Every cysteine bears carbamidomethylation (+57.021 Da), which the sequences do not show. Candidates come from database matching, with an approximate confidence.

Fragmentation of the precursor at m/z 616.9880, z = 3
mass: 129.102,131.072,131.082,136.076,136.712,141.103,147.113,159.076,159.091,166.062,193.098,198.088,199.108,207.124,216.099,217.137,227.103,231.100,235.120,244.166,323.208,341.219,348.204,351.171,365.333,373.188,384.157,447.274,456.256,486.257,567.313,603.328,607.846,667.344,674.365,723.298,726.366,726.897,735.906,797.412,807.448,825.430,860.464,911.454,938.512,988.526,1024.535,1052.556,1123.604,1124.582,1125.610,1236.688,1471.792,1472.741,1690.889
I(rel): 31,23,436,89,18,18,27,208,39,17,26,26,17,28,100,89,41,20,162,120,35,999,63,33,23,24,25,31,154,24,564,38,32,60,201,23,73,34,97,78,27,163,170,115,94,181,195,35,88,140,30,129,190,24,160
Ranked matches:
1. SAGYPHLVLNTEPEPPK [high, 99%]
Formula: C84H129N21O26 | Calculated mass: 1847.9418 Da | Precursor error: +0.2 ppm | Intensity explained: 72% | Cleavages seen: 12 of 16 | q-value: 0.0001 | Source protein: Uncharacterized protein LOC113494601 isoform X1 (LOC113494601, A0A7E5VKL8) | Location: 721-737 | Order taken from the database: S1-A2, P5-H6, T11-E12, P13-E14
Assignments: 129.102 y1-18, 131.082 a2, 136.076 immonium Y, 147.113 y1, 159.076 b2, 198.088 b3-18, 199.108 internal EP-28, 207.124 internal PH-28, 216.099 b3, 227.103 internal EP, 231.100 internal TE, 235.120 internal PH, 244.166 y2, 323.208 y3-18, 341.219 y3, 348.204 internal PHL, 447.274 internal PHLV, 567.313 y5, 726.366 b7, 726.897 y13-18^2, 735.906 y13^2, 797.412 y7, 825.430 b8, 911.454 y8, 938.512 b9, 1024.535 y9, 1052.556 b10, 1123.604 y10, 1236.688 y11, 1690.889 y15

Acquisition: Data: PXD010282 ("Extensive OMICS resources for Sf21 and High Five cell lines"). Species in the dataset: Spodoptera frugiperda and Trichoplusia ni. Recorded for this sample: strain: High Five; material: cells; extract: tryptic peptides, high pH reversed-phase prefractionated; method: MaxQuant Andromeda peak list, HCD FTMS. The peptides result from digestion with trypsin. These are deconvoluted peaks, so an ion of higher charge, the precursor included, can appear at its 1+ m/z.